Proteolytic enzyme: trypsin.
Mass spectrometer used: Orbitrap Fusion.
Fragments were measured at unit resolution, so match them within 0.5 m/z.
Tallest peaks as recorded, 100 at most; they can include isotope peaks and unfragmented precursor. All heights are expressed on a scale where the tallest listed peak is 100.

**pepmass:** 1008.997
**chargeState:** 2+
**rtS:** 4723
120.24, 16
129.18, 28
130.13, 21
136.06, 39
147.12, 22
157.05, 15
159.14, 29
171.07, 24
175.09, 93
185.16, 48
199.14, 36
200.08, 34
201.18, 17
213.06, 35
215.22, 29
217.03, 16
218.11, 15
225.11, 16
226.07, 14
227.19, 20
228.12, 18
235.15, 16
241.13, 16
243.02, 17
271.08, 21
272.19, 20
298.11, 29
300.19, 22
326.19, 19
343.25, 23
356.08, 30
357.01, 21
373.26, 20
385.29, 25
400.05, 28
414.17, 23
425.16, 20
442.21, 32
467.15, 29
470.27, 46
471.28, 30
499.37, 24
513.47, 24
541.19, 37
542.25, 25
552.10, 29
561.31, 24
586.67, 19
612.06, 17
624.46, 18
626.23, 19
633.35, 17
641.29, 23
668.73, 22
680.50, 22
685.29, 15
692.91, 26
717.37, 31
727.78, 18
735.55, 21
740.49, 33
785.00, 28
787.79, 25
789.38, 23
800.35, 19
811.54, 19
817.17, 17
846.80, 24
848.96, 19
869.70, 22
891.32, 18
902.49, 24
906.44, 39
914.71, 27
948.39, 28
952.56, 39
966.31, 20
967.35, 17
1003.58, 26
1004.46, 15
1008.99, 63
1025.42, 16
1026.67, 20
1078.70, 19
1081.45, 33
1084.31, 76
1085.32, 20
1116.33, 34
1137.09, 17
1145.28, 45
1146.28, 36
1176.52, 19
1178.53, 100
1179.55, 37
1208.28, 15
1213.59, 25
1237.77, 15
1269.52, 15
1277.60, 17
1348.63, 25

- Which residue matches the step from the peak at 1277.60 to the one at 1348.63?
  Measured gap 71.03 versus residue mass 71.04: a match to alanine (A).

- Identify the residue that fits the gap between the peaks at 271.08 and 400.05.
  The difference is 128.97, which corresponds to glutamate (E), residue mass 129.04.

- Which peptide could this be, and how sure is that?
  AQAELGVAVPDGVVEDYER
Reliability: confident, 99%
Alternatives: none found

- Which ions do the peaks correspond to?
  - 1178.53: y10
- 175.09: y1
- 136.06: Imm-Y
- 1179.55: y10 M+1
- 541.19: y9++
- 740.49: b8
- 1081.45: y9
- 467.15: y3
- 948.39: y8-H2O
- 400.05: b4
- 1348.63: y12
- 641.29: a7
- 271.08: b3
- 966.31: y8
- 1277.60: y11
- 157.05: y1-H2O

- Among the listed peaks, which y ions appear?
  y1, y3, y8, y9, y10, y11 and y12.

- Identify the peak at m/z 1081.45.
  m/z 1081.45 is labelled y9, which refers to the last 9 residues (DGVVEDYER), charge 1+.